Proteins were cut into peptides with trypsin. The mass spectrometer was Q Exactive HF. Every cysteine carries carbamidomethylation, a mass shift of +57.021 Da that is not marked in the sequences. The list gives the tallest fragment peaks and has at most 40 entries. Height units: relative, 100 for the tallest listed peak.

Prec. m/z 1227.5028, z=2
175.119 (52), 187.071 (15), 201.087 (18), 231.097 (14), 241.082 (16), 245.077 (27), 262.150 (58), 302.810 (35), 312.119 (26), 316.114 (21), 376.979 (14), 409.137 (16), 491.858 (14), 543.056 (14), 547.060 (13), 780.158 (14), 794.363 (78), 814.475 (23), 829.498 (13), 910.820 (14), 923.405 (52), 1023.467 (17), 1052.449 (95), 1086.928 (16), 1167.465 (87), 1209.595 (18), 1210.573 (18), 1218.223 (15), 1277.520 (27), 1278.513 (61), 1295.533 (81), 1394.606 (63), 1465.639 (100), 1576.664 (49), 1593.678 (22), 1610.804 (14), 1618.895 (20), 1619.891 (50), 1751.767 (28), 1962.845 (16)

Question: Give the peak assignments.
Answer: 175.119 y1 +R | 262.150 y2 +S | 794.363 y7 | 923.405 y8 +E | 1052.449 y9 +E | 1167.465 y10 +D | 1295.533 y11 +Q | 1394.606 y12 +V | 1465.639 y13 +A | 1751.767 y16 +GTQ | 1277.520 y11-18 | 1278.513 y11-17 | 1576.664 y14-17 | 241.082 b2-18 | 312.119 b3-18 | 231.097 a2 | 187.071 int. EG | 201.087 int. EA | 245.077 int. ED | 316.114 int. AED

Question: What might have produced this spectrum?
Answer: EEAEDEGTQAVQDEESSTQESR
Conf.: very strong, 99%

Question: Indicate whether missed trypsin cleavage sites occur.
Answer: No missed sites.

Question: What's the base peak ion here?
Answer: Identity of m/z 1465.639: y13 - the last 13 residues (AVQDEESSTQESR), charge 1+.